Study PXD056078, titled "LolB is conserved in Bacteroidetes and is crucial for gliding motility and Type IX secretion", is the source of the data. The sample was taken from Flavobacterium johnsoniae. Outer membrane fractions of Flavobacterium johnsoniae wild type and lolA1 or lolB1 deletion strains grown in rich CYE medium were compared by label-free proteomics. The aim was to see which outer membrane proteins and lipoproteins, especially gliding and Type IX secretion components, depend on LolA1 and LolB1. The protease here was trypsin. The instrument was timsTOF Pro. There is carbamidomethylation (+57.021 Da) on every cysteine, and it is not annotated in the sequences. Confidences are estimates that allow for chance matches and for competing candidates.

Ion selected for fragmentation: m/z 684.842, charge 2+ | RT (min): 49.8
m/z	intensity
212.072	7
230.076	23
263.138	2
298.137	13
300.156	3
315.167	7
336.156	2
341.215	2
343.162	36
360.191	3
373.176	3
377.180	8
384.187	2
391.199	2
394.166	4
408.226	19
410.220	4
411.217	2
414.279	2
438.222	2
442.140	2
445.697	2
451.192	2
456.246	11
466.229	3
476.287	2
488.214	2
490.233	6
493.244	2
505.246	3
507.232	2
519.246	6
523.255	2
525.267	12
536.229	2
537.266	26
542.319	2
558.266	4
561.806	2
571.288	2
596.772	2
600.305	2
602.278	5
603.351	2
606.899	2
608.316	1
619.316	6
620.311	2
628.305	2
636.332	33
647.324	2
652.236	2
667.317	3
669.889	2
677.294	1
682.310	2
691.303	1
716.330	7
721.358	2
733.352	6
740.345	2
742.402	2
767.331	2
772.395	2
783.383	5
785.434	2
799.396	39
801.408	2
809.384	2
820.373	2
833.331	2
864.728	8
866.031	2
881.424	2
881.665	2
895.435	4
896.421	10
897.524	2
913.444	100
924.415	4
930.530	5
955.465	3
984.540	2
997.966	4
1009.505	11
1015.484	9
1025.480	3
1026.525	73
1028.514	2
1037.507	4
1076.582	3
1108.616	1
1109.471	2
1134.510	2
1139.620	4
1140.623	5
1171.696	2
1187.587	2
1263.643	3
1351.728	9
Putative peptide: DNILNYVENFK (confidence 99%)
Mods: none; Cleavages seen: 7 of 10; Protein match: 3-deoxy-D-manno-octulosonic acid transferase (Fjoh_1726, A5FJ66); Location: 215-225; Organism: Flavobacterium johnsoniae; Order not shown by the fragments: D1-N2, N9-K11
Peak labels:
* 230.076 = b2
* 263.138 = int(YV)
* 315.167 = a3
* 343.162 = b3
* 377.180 = int(NYV)
* 391.199 = y3-NH3
* 408.226 = y3
* 456.246 = b4
* 490.233 = int(VENF)
* 505.246 = y8-NH3++
* 537.266 = y4
* 619.316 = y5-NH3
* 636.332 = y5
* 716.330 = b6-NH3
* 733.352 = b6
* 799.396 = y6
* 895.435 = y7-H2O
* 896.421 = y7-NH3
* 913.444 = y7
* 1009.505 = y8-NH3
* 1026.525 = y8
* 1139.620 = y9
* 1140.623 = y9 isotope